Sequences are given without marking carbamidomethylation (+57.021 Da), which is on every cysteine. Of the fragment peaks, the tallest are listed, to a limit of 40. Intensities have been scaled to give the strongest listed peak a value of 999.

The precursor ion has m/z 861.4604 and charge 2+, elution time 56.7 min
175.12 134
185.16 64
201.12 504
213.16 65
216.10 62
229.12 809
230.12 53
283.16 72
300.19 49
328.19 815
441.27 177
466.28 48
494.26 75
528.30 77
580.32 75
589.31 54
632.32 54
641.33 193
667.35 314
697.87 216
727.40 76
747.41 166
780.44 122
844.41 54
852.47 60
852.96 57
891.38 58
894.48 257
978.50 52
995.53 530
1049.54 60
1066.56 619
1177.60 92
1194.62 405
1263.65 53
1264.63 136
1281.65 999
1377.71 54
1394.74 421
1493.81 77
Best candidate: DIVLSQATNISNYKR (prob. 0.99)
Modifications: none; Monoisotopic mass: 1720.9108 Da; Mass error: -2.6 ppm; Cleavages seen: 12 of 14; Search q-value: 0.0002; Organism: Segatella baroniae; Neutral mass: 1720.906 Da; Stretches of unproven order: D1-I2, Y13-K14
Assigned peaks: 175.12 is y1 | 466.28 is y3 | 580.32 is y4 | 667.35 is y5 | 780.44 is y6 | 894.48 is y7 | 995.53 is y8 | 1066.56 is y9 | 1194.62 is y10 | 1281.65 is y11 | 641.33 is y11^2+ | 1394.74 is y12 | 697.87 is y12^2+ | 1493.81 is y13 | 747.41 is y13^2+ | 229.12 is b2 | 328.19 is b3 | 441.27 is b4 | 528.30 is b5 | 727.40 is b7 | 978.50 is y8-NH3 | 1049.54 is y9-NH3 | 1177.60 is y10-NH3 | 589.31 is y10-NH3^2+ | 1263.65 is y11-H2O | 1264.63 is y11-NH3 | 632.32 is y11-H2O^2+ | 1377.71 is y12-NH3 | 201.12 is a2 | 300.19 is a3 | 185.16 is int IV-CO | 213.16 is int IV | 216.10 is int SQ

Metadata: Sample source (organism): Segatella baroniae B14. Recorded for this sample: strain: B14; material: cells; medium: M2-B. Digest: trypsin. Instrument: Q Exactive HF, HCD.